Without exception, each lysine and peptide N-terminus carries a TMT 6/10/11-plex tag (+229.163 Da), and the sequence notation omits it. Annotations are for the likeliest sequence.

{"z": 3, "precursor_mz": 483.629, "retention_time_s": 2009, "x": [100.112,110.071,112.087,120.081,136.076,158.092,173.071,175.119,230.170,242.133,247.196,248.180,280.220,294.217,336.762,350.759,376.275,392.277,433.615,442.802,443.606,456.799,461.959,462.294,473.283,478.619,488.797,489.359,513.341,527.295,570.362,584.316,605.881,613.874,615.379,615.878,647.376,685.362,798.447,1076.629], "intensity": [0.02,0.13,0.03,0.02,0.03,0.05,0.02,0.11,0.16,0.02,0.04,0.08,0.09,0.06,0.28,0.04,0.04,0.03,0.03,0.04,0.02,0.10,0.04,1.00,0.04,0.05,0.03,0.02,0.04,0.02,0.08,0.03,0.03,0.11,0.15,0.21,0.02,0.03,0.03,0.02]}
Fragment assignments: y_1 = 175.119 | y_4 = 473.283 | b_1^2+ = 294.217 | b_2^2+ = 350.759 | b_4^2+ = 488.797 | y_1-NH3 = 158.092 | y_5-H2O = 584.316 | y_6-CH4SO = 685.362 | y_7-CH4SO = 798.447 | parent-CH4SO^3+ = 462.294 | immonium R-NH3 = 112.087 | cleaved tag = 230.170
Match: KIM[Oxidation]EINAR (prob. 0.90)
Monoisotopic mass: 1447.8587 Da | Explained intensity: 48% | Observed mass: 1447.865 Da | Order taken from the database: M3-E4, I5-A7

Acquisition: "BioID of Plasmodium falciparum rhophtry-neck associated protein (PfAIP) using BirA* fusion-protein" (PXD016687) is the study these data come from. The sample was taken from Plasmodium falciparum. Schizont-stage infected erythrocytes purified, lysed; streptavidin pull-down of biotinylated proteins, on-bead trypsin digestion, TMT6plex labelling and pooling; nanoLC C18 (HSS T3), Q Exactive Plus, positive DDA. Conditions of this sample: material: schizont-infected erythrocytes; genotype: PfAIP-2xFKBP-GFP with mCherry-FRB-BirA* ligase; extract: streptavidin enrichment of biotinylated proteins; method: TMT labelling, nanoLC-MS/MS Q Exactive Plus, positive DDA; mixed samples: rapalog-treated and untreated. The protease here was trypsin.